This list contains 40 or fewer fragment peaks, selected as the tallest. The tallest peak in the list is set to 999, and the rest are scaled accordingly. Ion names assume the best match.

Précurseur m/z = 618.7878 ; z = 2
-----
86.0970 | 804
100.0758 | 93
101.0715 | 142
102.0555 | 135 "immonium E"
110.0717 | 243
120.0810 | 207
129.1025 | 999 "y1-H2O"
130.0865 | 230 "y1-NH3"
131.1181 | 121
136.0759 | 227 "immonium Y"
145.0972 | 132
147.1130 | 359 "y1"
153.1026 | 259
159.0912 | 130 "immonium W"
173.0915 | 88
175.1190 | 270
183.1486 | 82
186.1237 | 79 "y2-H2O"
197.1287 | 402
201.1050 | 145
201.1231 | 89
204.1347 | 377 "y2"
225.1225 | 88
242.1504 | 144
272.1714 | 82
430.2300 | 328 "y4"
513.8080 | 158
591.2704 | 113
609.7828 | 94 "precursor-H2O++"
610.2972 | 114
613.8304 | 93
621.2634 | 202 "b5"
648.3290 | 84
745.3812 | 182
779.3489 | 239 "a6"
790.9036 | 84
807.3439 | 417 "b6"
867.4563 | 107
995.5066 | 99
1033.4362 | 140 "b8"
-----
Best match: RDDAYWPEGK
How sure: fairly confident
Cleavages seen: 4 of 9
From protein: Scaffold attachment factor B2 (SAFB2, Q14151)
Position in protein: 737-746
Taxon: Homo sapiens
Measured neutral mass: 1235.561 Da

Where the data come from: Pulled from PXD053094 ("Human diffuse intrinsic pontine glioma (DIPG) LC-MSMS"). The sample was obtained from Homo sapiens. Sample conditions: material: anti-Flag immunoprecipitate from whole-cell lysate; extract: Flag affinity pull-down, SDS-PAGE gel bands. Digestion protease: trypsin. Acquired on Q Exactive HF with HCD.